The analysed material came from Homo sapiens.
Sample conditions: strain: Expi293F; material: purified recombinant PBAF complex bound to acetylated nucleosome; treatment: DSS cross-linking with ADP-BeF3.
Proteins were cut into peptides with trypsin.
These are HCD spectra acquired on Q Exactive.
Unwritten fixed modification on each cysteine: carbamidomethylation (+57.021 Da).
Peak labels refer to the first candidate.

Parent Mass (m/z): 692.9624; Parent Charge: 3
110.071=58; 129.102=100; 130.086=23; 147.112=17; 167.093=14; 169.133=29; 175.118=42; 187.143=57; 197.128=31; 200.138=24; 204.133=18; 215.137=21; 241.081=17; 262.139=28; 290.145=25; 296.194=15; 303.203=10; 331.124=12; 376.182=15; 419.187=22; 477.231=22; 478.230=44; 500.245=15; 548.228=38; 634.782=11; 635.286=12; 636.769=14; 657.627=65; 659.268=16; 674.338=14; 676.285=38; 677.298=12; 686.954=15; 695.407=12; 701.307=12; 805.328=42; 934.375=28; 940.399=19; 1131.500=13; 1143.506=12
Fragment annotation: y(1) +R = 175.118 | y(2) +D = 290.145 | y(3) +E = 419.187 | y(4) +E = 548.228 | y(5) +Q = 676.285 | y(6) +E = 805.328 | y(7) +E = 934.375 | b(2) +AK = 200.138 | b(11) = 1143.506 | b(13)^2 +EE = 701.307 | prec-18^3 = 686.954 | int(PVV) = 296.194
Proposed sequence: AKPVVSDDDSEEEQEEDR
Match probability: 90%
Formula: C82H129N23O40; Calculated monoisotopic mass: 2075.8767 Da; Precursor error: -5.5 ppm; Share of listed intensity explained: 30%; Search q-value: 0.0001; Species: Homo sapiens; Observed mass: 2075.865 Da; Residues whose order the peaks leave open: A1-K2, P3-E11